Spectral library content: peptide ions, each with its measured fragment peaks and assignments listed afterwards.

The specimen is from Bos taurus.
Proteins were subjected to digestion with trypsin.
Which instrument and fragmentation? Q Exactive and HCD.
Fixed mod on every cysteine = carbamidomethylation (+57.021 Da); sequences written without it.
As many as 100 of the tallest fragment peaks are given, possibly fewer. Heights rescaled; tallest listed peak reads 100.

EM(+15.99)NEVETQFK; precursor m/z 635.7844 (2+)
147.11 8 y1
158.09 2
167.08 7
173.09 1
175.12 11
185.09 3
187.14 2
195.08 9
196.06 6
201.12 1
213.09 5 b2-CH4SO
216.10 1
216.18 3
216.20 10
226.08 4
226.12 2
230.11 1
233.16 6
244.09 9
244.16 4
245.08 1
247.11 4
257.16 3
258.14 2
259.07 14 b2-H2O
261.16 1
262.09 1
265.12 2
274.15 1
274.19 100
275.10 1
276.17 1
277.09 5 b2
294.15 2
294.18 9 y2
303.98 3
309.12 2
343.16 3 int. NEV
345.12 2
345.16 1
354.18 1
362.17 5
372.19 4
373.12 10 b3-H2O
374.11 1
389.22 1
391.13 2 b3
404.23 1 y3-H2O
405.21 2 y3-NH3
410.24 2
414.16 2
422.24 4 y3
430.23 2
433.25 2
438.16 3
474.17 2
479.74 2
485.14 3
489.24 1
502.16 14 b4-H2O
523.29 13 y4
538.20 2
554.28 3
555.22 2
556.21 4
562.76 1 y9-NH3 2+
571.34 3
571.77 5
573.24 1
586.27 2
595.28 1
600.74 2
601.23 2 b5-H2O
617.32 2
618.33 5
626.32 1
652.33 26 y5
657.28 3
662.32 1
689.31 4
707.81 2
724.34 1
727.36 1
743.33 2
743.84 1
751.40 22 y6
761.38 1
763.41 4
776.34 1
807.85 2
862.43 3 y7-H2O
863.45 1
877.39 2
880.44 6 y7
924.40 1
959.45 2
977.45 2 y8-NH3
994.48 19 y8
1010.43 8
1045.48 1
Chance of being right: 0.99

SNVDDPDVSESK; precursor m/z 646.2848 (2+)
147.11 10 y1
148.89 4
157.06 11
167.04 6
174.09 7 a2
175.12 5
185.06 10 b2-NH3
187.11 5 int. VS
202.06 6
202.08 100 b2
213.09 5 int. DP
215.10 3 int. VD
216.75 35
234.14 6 y2
248.16 4
256.13 9
284.13 6 b3-NH3
294.12 3
301.15 10 b3
303.97 8
304.01 7
312.16 4 int. PDV
330.13 6 int. VDD
399.15 6 b4-NH3
450.22 20 y4
457.95 3
514.18 3 b5-NH3
516.19 4
549.29 8 y5
597.94 4
637.77 4 precursor-NH3 2+
638.29 5
639.61 8
664.32 4 y6
706.35 4
761.37 82 y7
847.41 5
848.42 5
876.40 25 y8
919.47 8
991.42 46 y9
1065.44 7
1090.50 25
1091.49 13
Chance of being right: 0.99

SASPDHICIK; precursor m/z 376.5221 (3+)
142.09 8
144.10 7
147.04 5
147.11 52 y1
157.10 10
157.13 10
159.08 24 b2
167.08 5
169.10 10
173.09 21
173.13 5
175.12 37
185.09 19
185.17 19
187.11 90
191.12 15
195.08 6
197.13 5
199.11 13
200.10 9
200.16 57
201.12 10
207.11 27
213.09 14
215.10 13
215.14 5
216.88 42
219.08 8
219.11 38
219.15 13
227.10 14
229.12 6
233.17 5
234.15 7
244.17 5
246.16 7
246.18 5
247.14 9
251.15 6
254.15 7
260.20 25 y2
261.12 5
262.15 8
263.17 100
267.11 20
272.16 6
276.16 5
282.11 8
294.18 7
299.15 5
301.19 5
303.97 5
305.16 6
318.17 9
318.67 34
319.70 10
326.83 6
327.69 7
331.14 8
335.69 11 y5 2+
358.67 22
366.18 20
367.69 9
371.23 8
383.27 6
390.16 5
393.20 11 y6 2+
411.24 5
420.23 18 y3
424.26 8
428.27 11
441.73 38 y7 2+
444.23 6
449.23 5
457.75 74
459.29 37
464.26 5
466.25 6
478.22 5
485.24 29 y8 2+
490.23 8
490.74 7
500.22 5
508.30 11
517.34 22
525.33 30
533.31 14 y4
538.28 15
539.29 26
541.33 8
590.33 37
623.27 5
636.34 9
639.26 13
670.37 17 y5
680.39 6
710.30 7
736.34 5
785.40 11 y6
882.44 6 y7
Chance of being right: 0.99